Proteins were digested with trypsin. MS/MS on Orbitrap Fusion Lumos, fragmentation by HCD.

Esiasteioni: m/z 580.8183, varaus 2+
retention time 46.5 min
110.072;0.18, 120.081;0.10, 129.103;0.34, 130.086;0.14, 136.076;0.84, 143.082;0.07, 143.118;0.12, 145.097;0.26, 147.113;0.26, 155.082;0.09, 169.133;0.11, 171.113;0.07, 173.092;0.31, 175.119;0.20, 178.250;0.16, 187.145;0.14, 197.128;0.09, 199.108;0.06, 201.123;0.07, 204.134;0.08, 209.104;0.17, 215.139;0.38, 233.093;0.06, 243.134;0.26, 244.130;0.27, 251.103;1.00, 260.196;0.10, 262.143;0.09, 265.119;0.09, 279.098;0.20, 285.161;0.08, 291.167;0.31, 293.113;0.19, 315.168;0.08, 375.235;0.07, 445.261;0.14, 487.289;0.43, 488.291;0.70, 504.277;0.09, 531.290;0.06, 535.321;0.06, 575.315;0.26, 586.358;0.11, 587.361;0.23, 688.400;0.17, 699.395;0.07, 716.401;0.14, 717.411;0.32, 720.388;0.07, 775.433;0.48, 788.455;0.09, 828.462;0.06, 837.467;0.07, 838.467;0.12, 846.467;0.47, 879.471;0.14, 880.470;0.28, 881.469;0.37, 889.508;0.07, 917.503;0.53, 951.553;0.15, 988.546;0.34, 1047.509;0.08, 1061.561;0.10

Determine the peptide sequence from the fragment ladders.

Precursor: m/z 580.8183; charge: 2+; neutral mass: 1159.622 Da.

Take water plus a proton (19.018) as the start and read the y series from the C-terminus:
y1 175.119: +156.101 = R
y3 375.235: +200.116 = possibly L/I + S, or T + V (order not shown)
y4 504.277: +129.042 = E
y5 575.315: +71.038 = A
y6 688.400: +113.085 = L/I
y7 775.433: +87.033 = S
y8 846.467: +71.034 = A
y9 917.503: +71.036 = A
y10 988.546: +71.043 = A
Whole peptide (MH+) minus the last y ion: 172.08 = possibly A + T (order not shown)

b ions read from the N-terminal end; the starting point is a proton (1.007):
b2 173.092: +172.085 = possibly A + T (order not shown)
b3 244.130: +71.038 = A
b4 315.168: +71.038 = A

Together the steps give {172.085}AAASLAE{200.116}R, with each open stretch written as its mass. Mass does not tell L from I, so L stands for either.

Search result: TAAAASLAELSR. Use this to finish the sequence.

The gap of 172.085 is TA, calculated 172.085.
The gap of 200.116 is LS, calculated 200.116.
Calculated mass 1159.620 Da; observed 1159.622 Da.

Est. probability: 0.99
What each peak is: a2 = 145.097; b2-H2O = 155.082; b2 = 173.092; y1 = 175.119; b3 = 244.130; b4 = 315.168; y3 = 375.235; y4 = 504.277; y5 = 575.315; y6 = 688.400; y7 = 775.433; y8-H2O = 828.462; y8 = 846.467; b10-H2O = 881.469; y9 = 917.503; y10 = 988.546